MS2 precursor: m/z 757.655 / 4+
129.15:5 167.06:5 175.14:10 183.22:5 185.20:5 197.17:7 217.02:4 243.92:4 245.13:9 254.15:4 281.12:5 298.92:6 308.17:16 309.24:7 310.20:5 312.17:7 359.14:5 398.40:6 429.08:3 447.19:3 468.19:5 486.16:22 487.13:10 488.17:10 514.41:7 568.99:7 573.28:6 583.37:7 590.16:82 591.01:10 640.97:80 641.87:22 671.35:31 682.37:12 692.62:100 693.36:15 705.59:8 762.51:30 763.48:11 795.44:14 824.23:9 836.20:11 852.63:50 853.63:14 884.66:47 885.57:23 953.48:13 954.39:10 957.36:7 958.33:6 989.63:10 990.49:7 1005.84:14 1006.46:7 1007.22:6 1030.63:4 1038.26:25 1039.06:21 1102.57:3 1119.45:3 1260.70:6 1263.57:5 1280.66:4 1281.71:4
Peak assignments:
175.14: y1 +R
514.41: y4 +ILL
989.63: y8
1280.66: y11 +PPP
640.97: y11++
705.59: y12++ +E
762.51: y13++ +N
836.20: y14++ +M[Oxidation]
884.66: y15++ +P
590.16: y15+++
1038.26: y18++ +PPI
692.62: y18+++
795.44: y21+++ +PVI
957.36: y26+++
953.48: b10
1260.70: b13 +PPI
954.39: b10 M+1
990.49: y8 M+1
1281.71: y11 M+1
Proposed sequence: ASPSSVDPVIPPIPM[Oxidation]NEPPPGFRDILLR 0.90
Molecular formula: C137H219N35O40S
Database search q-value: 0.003
Protein: Pyruvate carboxylase (pc.L, A0A974D4L2)
Order not shown by the fragments: A1-S2, P3-D7, P8-I10, P11-I13, G21-D24

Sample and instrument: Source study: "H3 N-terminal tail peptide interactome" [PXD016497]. The sample is from Xenopus laevis. Conditions of this sample: material: egg extract; extract: biotinylated H3.3 N-terminal tail peptide pull-down, streptavidin beads. The proteins were cleaved with trypsin. Measured on Orbitrap Fusion (HCD). Fragment masses are of low resolution, good to about 0.5 m/z.